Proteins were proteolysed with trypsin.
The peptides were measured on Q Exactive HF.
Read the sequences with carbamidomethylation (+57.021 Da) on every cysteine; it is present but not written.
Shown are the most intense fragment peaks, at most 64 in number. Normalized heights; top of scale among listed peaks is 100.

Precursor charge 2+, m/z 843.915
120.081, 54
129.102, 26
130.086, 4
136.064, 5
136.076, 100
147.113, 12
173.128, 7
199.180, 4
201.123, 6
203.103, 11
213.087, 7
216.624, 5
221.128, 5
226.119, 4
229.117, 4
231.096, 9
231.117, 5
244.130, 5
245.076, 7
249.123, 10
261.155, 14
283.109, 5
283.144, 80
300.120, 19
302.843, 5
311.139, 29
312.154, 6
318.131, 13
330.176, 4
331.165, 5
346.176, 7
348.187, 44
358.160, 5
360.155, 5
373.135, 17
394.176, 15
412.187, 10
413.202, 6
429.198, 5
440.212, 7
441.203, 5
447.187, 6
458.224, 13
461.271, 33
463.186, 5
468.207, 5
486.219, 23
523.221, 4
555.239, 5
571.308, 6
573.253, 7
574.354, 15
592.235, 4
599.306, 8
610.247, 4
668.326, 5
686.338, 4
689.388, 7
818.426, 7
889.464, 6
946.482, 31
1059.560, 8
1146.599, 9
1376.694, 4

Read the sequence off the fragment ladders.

The precursor's neutral mass is 1685.815 Da, given m/z 843.915 and charge 2+.

y ions: C-terminus first, starting mass water plus a proton (19.018):
y1 147.113: +128.095 = K
y2 261.155: +114.042 = N
y3 348.187: +87.032 = S
y4 461.271: +113.084 = L/I
y5 574.354: +113.083 = L/I
y6 689.388: +115.034 = D
y7 818.426: +129.038 = E
y8 889.464: +71.038 = A
y9 946.482: +57.018 = G
y10 1059.560: +113.078 = L/I
y11 1146.599: +87.039 = S
y13 1376.694: +230.095 = a mass that would fit E + T, or M + V
Taking the last y ion from MH+ leaves 310.13 = a mass that would fit F + Y

b series read N-terminus first; origin at a proton (1.007):
b2 311.139: +310.132 = a mass that would fit F + Y
b3 412.187: +101.048 = T

Between the cleavages of b 412.187 and y 1146.599, by the precursor mass: 129.04 = E

The steps fix (310.132 Da)TESLGAEDLLSNK, where a mass stands for residues that they leave open. Read L as L or I.

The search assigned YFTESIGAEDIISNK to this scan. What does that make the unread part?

YF weighs 310.132, for the gap of 310.132.
Whole peptide: calculated 1685.815 Da, measured 1685.815.

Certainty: 99%
Assignments:
y1+ 147.113
y2+ 261.155
y3+ 348.187
y4+ 461.271
y5+ 574.354
y6+ 689.388
y7+ 818.426
y8+ 889.464
y9+ 946.482
y10+ 1059.560
y11+ 1146.599
y13+ 1376.694
b2+ 311.139
b3+ 412.187
y1-H2O+ 129.102
y1-NH3+ 130.086
y2-NH3+ 244.130
y3-H2O+ 330.176
y3-NH3+ 331.165
b3-H2O+ 394.176
b4-H2O+ 523.221
b5-H2O+ 610.247
a2+ 283.144
SI-CO internal 173.128
SI internal 201.123
TE-CO internal 203.103
TE-H2O internal 213.087
FT-CO internal 221.128
DI internal 229.117
TE internal 231.096
ED internal 245.076
FT internal 249.123
TES-H2O internal 300.120
TES internal 318.131
EDI internal 358.160
GAED internal 373.135
AEDI internal 429.198
F immonium 120.081
Y immonium 136.076